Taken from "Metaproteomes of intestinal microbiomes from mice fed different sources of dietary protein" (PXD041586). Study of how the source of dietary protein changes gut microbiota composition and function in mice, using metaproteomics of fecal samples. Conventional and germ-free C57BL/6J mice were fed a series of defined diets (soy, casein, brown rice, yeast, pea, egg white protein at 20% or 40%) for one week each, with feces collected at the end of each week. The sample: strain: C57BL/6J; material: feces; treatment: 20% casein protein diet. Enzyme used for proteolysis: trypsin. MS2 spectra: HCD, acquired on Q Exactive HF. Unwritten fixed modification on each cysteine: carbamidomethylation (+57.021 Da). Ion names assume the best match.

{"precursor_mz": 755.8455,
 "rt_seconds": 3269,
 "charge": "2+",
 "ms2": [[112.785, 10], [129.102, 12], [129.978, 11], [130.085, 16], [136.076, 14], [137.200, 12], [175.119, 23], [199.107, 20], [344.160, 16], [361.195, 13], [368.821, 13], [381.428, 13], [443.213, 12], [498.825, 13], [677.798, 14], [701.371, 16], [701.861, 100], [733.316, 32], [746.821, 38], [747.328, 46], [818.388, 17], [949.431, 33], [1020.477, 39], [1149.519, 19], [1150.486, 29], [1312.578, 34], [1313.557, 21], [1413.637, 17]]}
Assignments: 175.119 y1 | 818.388 y7 | 949.431 y8 | 1020.477 y9 | 1149.519 y10 | 1312.578 y11 | 1413.637 y12 | 199.107 b2 | 344.160 b3-H2O | 747.328 parent-NH3(2+) | 136.076 imm(Y)
Possible identities:
1. PTYEAMQEVTGER | 99%
Modifications: none
Chemical formula: C63H99N17O24S
Matched intensity: 42%
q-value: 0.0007
Protein match: Sucrase-isomaltase, intestinal (Mgam, A0A571BF69)
Residues: 1466-1478
Neutral mass: 1509.676 Da